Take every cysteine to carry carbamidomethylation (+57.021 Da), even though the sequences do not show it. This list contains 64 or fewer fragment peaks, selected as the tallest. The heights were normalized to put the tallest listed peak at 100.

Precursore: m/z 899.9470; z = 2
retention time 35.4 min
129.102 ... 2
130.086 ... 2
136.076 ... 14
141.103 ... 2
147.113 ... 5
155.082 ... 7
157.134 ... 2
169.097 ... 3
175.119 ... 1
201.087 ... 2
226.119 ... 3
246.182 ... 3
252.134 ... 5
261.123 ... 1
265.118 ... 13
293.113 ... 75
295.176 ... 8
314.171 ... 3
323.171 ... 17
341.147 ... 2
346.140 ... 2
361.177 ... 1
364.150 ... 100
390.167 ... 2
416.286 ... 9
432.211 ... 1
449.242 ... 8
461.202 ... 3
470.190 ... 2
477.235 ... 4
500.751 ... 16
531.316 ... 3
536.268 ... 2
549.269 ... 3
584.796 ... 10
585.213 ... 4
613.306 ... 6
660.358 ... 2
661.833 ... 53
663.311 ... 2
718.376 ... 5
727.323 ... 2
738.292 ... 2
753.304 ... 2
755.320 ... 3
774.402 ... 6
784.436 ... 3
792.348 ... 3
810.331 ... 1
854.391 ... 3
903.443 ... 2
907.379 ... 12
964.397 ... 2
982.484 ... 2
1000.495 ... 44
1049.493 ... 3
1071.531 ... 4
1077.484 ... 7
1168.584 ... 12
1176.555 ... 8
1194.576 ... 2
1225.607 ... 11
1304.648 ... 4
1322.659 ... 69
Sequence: YEALPGPAPENEDGLVK
Posterior probability: 0.99
Could also be: none found
Chemical formula: C80H123N19O28
Calculated monoisotopic mass: 1797.8785 Da
Precursor mass error: +0.5 ppm
Bonds covered: 14 of 16
Stretches of unproven order: Y1-E2, G14-L15
Fragment assignments: y_1-H2O+ = 129.102; y_1-NH3+ = 130.086; immonium Y = 136.076; PA-CO internal = 141.103; y_1+ = 147.113; PG internal = 155.082; PA internal = 169.097; EA internal = 201.087; GPA internal = 226.119; y_2+ = 246.182; PGP internal = 252.134; a_2+ = 265.118; b_2+ = 293.113; EAL internal = 314.171; PGPA internal = 323.171; PEN internal = 341.147; b_3-H2O+ = 346.140; b_3+ = 364.150; y_4+ = 416.286; a_4+ = 449.242; PENE internal = 470.190; b_4+ = 477.235; y_9++ = 500.751; y_5+ = 531.316; y_10++ = 536.268; PGPAPE internal = 549.269; y_11++ = 584.796; PENED internal = 585.213; y_12++ = 613.306; y_6+ = 660.358; y_13++ = 661.833; y_14++ = 718.376; y_7+ = 774.402; y_8+ = 903.443; y_9-H2O+ = 982.484; y_9+ = 1000.495; y_10+ = 1071.531; y_11+ = 1168.584; y_12+ = 1225.607; y_13-H2O+ = 1304.648; y_13+ = 1322.659

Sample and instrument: Experimental condition: run type: standard. Fragmentation | HCD. Sample: chemically synthesised peptides.